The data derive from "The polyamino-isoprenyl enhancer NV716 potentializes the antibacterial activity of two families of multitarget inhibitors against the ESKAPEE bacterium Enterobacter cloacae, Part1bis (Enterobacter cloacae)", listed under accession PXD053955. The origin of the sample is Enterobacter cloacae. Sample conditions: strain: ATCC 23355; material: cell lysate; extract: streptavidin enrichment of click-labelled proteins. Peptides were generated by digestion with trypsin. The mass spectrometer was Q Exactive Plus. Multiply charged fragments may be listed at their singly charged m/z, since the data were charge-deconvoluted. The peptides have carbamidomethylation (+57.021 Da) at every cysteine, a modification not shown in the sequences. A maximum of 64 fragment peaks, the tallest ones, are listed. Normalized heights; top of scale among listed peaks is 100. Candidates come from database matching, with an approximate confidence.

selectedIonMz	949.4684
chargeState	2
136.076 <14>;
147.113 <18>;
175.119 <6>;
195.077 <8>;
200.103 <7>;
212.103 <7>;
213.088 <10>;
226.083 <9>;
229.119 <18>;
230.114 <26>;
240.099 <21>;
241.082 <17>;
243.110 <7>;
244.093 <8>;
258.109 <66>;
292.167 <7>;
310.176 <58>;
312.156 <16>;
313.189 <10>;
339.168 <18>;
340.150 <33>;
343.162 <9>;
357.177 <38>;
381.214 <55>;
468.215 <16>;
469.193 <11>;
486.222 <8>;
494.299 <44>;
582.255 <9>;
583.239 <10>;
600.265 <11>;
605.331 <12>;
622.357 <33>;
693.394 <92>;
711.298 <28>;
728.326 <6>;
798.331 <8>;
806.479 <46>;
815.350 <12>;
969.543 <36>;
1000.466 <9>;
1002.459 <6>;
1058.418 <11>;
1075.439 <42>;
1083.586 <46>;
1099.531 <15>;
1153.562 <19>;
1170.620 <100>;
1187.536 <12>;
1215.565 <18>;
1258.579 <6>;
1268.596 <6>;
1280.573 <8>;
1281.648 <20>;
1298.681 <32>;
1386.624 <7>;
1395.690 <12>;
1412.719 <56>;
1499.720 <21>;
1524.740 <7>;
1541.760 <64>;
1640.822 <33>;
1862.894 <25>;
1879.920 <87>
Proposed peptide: QEVENQSNYIAQLAYK
P(correct): 99%
Close rivals: none
Mods: none; Theoretical neutral mass: 1896.9218 Da; Mass error: +0.3 ppm; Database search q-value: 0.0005; From protein: SEC-C domain-containing protein (HWQ14_16325, A0A7H8UI14); Residues: 884-899; Species: Enterobacter cloacae; Measured neutral mass: 1896.922 Da
Labelled peaks: 1170.62 y10+ | 693.39 y6+ | 258.11 b2+ | 1541.76 y13+ | 310.18 y2+ | 1412.72 y12+ | 381.21 y3+ | 806.48 y7+ | 1083.59 y9+ | 494.30 y4+ | 1075.44 b9-NH3+ | 357.18 b3+ | 969.54 y8+ | 1640.82 y14+ | 340.15 b3-NH3+ | 622.36 y5+ | 1298.68 y11+ | 711.30 b6-NH3+ | 230.11 a2+ | 1499.72 b13-H2O+ | 240.10 b2-H2O+ | 1281.65 y11-NH3+ | 147.11 y1+ | 339.17 b3-H2O+ | 229.12 internal EV | 241.08 b2-NH3+ | 468.22 b4-H2O+ | 136.08 imm Y | 1187.54 b10-H2O+ | 1395.69 y12-NH3+ | 605.33 y5-NH3+ | 815.35 b7+ | 600.27 b5+ | 469.19 b4-NH3+ | 313.19 internal IAQ | 583.24 b5-NH3+ | 343.16 internal VEN | 226.08 internal EN-H2O | 582.26 b5-H2O+ | 798.33 b7-NH3+ | 244.09 internal EN | 486.22 b4+ | 200.10 internal AQ | 292.17 y2-H2O+ | 1524.74 y13-NH3+ | 1386.62 b12-H2O+ | 243.11 internal NQ | 1258.58 b11-H2O+ | 728.33 b6+